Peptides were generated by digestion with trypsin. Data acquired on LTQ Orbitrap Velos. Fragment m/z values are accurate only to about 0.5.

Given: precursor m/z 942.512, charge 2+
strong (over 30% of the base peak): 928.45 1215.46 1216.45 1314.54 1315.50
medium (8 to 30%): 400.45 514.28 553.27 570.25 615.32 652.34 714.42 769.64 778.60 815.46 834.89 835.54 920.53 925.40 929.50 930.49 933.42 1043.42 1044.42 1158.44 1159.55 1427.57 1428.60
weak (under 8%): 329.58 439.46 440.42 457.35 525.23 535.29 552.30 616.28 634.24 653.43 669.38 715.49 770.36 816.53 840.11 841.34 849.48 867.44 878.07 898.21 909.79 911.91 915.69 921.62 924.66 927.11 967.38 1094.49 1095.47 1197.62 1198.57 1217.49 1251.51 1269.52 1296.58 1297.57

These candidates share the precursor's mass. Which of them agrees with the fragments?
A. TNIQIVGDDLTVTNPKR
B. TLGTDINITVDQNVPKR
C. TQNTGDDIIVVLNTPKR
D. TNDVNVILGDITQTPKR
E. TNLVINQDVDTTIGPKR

Result: A, TNIQIVGDDLTVTNPKR. Matched b and y ions: 19 for A, 4 for B, 4 for C, 2 for D and 10 for E.

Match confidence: 0.99
Ions assigned: 400.45 -> y3, 514.28 -> y4, 615.32 -> y5, 714.42 -> y6, 815.46 -> y7, 928.45 -> y8, 1043.42 -> y9, 1158.44 -> y10, 1215.46 -> y11, 1314.54 -> y12, 1427.57 -> y13, 778.60 -> y14++, 834.89 -> y15++, 570.25 -> b5, 669.38 -> b6, 841.34 -> b8, 1269.52 -> b12, 1197.62 -> y11-H2O, 1198.57 -> y11-NH3, 1296.58 -> y12-H2O, 552.30 -> b5-H2O, 553.27 -> b5-NH3, 652.34 -> b6-NH3, 1251.51 -> b12-H2O, 933.42 -> precursor-H2O++, 616.28 -> y5 isotope, 653.43 -> b6-NH3 isotope, 715.49 -> y6 isotope, 816.53 -> y7 isotope, 929.50 -> y8 isotope, 1044.42 -> y9 isotope, 1159.55 -> y10 isotope, 1216.45 -> y11 isotope, 1315.50 -> y12 isotope, 1428.60 -> y13 isotope